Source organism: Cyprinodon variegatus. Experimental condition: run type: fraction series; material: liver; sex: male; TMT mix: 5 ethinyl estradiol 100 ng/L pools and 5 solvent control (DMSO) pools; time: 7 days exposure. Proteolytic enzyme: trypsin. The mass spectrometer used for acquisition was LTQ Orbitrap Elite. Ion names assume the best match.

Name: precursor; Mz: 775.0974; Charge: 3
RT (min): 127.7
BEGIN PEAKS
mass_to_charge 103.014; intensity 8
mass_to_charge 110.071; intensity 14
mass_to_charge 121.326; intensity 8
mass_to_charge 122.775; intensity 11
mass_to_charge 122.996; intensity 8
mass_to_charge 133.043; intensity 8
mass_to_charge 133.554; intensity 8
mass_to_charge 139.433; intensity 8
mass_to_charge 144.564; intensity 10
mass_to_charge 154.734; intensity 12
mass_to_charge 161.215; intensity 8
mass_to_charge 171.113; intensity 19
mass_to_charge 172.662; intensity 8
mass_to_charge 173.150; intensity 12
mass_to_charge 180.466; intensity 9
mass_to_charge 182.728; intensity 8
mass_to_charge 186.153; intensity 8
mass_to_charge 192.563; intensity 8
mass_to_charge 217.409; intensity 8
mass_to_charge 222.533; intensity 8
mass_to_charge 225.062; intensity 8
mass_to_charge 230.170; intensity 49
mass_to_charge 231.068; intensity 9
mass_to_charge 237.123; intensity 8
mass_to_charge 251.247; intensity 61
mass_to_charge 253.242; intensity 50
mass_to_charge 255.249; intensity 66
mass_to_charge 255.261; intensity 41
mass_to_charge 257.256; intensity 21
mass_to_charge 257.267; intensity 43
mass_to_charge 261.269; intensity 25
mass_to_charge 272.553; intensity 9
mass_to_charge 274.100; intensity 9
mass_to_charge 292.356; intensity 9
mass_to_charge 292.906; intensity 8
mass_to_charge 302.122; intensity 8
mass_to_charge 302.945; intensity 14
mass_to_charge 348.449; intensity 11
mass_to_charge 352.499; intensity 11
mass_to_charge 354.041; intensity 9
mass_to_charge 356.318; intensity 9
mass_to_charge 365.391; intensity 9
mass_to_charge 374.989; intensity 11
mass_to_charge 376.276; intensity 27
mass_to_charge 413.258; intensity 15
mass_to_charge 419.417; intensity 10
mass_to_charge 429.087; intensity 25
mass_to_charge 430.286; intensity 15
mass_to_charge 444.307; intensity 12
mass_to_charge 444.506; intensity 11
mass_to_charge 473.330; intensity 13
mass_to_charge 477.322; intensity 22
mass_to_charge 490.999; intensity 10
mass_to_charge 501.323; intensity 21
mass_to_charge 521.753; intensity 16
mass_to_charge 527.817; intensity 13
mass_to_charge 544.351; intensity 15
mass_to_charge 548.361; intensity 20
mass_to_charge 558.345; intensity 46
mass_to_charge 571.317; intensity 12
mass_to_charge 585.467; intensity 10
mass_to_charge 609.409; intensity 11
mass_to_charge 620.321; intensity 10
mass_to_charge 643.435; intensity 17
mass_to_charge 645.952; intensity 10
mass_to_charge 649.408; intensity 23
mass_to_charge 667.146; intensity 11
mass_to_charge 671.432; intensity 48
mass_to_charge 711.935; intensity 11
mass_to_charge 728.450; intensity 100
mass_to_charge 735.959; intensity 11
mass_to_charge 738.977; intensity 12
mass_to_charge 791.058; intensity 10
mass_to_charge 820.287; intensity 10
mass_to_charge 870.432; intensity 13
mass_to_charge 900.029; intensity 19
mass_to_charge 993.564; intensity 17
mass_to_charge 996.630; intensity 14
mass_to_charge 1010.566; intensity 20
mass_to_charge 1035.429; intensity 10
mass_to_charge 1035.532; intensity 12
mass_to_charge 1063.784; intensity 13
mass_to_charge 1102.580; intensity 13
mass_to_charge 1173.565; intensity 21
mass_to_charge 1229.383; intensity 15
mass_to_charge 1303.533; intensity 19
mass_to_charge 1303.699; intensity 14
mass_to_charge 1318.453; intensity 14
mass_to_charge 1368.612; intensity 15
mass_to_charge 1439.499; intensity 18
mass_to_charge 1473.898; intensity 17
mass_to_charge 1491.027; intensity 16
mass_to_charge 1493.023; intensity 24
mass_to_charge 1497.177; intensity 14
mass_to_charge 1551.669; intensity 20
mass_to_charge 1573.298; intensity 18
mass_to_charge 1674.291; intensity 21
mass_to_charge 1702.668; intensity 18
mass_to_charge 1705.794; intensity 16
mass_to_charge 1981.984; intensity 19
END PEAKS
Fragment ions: 376.276 [y1+] | 477.322 [y2+] | 548.361 [y3+] | 649.408 [y4+] | 1010.566 [y7+] | 430.286 [b2+] | 501.323 [b3+] | 558.345 [b4+] | 671.432 [b5+] | 728.450 [b6+] | 620.321 [y9-H2O++] | 473.330 [a3+] | 643.435 [a5+] | 133.043 [immonium C(cam)] | 230.170 [cleaved tag]
Proposed peptide: [TMT6plex]-SLAGLGPLQSC[Carbamidomethyl]PTYTATK[TMT6plex]
Match confidence: very high
Competing matches: none
Mods: a TMT 6/10/11-plex tag on the N-terminus, carbamidomethylation on C11 and a TMT 6/10/11-plex tag on K18 | Chemical formula: C97[13C]8H173N23[15N]2O31S | Mass error: +1.9 ppm | Matched intensity: 26% | Cleavages seen: 10 of 17 | Protein match: 15-hydroxyprostaglandin dehydrogenase [NAD(+)] (A0A3Q2EKM4) | Observed mass: 2322.270 Da